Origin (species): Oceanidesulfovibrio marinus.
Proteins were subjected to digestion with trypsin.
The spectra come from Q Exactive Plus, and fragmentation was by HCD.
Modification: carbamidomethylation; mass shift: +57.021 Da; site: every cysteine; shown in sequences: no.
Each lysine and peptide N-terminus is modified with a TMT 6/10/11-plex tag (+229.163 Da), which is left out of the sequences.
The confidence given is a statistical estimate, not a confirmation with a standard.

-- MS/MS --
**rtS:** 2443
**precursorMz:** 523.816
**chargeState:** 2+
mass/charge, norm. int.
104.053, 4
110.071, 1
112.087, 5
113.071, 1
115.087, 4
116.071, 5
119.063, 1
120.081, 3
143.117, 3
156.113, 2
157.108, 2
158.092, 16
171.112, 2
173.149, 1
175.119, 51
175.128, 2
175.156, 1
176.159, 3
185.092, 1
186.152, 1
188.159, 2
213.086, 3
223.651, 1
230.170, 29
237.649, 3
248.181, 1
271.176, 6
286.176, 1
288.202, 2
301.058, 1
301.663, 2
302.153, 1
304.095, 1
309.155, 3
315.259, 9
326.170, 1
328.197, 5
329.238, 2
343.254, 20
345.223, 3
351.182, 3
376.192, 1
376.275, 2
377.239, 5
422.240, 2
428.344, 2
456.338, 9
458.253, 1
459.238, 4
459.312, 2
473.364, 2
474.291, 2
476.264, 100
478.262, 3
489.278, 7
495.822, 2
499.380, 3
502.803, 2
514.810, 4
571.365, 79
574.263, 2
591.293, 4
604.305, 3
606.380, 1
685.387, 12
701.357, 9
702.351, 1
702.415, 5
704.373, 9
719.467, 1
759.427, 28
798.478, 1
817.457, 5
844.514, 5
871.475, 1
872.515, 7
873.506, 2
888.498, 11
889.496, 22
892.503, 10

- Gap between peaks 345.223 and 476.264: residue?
  Difference 131.041, in line with methionine (M) (residue mass 131.040).

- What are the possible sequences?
  LIDMGLR
Probability correct: 99%

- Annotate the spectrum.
  476.264: y4 | 571.365: b3 | 175.119: y1 | 230.170: cleaved tag | 759.427: b5 | 343.254: b1 | 158.092: y1-NH3 | 456.338: b2 | 315.259: a1 | 704.373: y6 | 872.515: b6 | 271.176: y2-NH3 | 328.197: y3-NH3 | 844.514: a6 | 112.087: imm R-NH3 | 104.053: imm M | 514.810: precursor-H2O^2+ | 459.238: y4-NH3 | 591.293: y5 | 143.117: internal GL-CO | 345.223: y3 | 157.108: y1-H2O | 171.112: internal GL | 574.263: y5-NH3 | 288.202: y2 | 428.344: a2 | 458.253: y4-H2O | 302.153: internal MGL | 304.095: internal DMG
Probably co-isolated: FPPNLAPDISNR, charge 3, m/z 523.96; its peaks: 376.192: y3 | 474.291: b2 | 489.278: y4 | 604.305: y5 | 685.387: b4 | 701.357: y6